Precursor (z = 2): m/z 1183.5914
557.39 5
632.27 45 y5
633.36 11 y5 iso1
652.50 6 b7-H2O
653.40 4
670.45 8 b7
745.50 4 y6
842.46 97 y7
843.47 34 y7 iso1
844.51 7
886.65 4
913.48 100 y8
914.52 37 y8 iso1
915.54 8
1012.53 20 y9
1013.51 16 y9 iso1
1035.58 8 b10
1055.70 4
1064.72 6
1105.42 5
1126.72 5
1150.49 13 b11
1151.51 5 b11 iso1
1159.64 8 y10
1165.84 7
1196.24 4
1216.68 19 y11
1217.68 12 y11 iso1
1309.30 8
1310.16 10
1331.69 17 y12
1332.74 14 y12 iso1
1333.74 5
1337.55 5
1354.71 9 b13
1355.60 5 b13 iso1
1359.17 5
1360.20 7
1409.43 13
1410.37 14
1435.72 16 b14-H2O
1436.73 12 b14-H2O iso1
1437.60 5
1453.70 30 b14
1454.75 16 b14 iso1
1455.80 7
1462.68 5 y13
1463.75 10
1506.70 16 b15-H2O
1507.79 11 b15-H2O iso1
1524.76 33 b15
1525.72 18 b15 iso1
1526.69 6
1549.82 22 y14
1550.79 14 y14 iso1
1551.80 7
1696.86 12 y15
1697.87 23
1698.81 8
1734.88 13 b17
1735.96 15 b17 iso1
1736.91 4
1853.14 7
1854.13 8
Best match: LIATDGVFSMDGFVAPLPDIC(+57.02)K
Match probability: 99%
PTMs: carbamidomethylation on C21 | Elemental formula: C107H168N24O32S2 | Precursor error: -0.7 ppm | Matched intensity: 77% | Bonds covered: 11 of 21 | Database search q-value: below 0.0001

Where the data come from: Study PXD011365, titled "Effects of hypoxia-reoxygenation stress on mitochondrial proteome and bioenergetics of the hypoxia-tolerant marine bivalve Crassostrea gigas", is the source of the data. Source organism: Magallana gigas. The sample: material: gill mitochondria; extract: phosphoprotein-enriched mitochondrial proteins. The peptides come from proteins digested with trypsin. Fragments were measured at unit resolution, so match them within 0.5 m/z.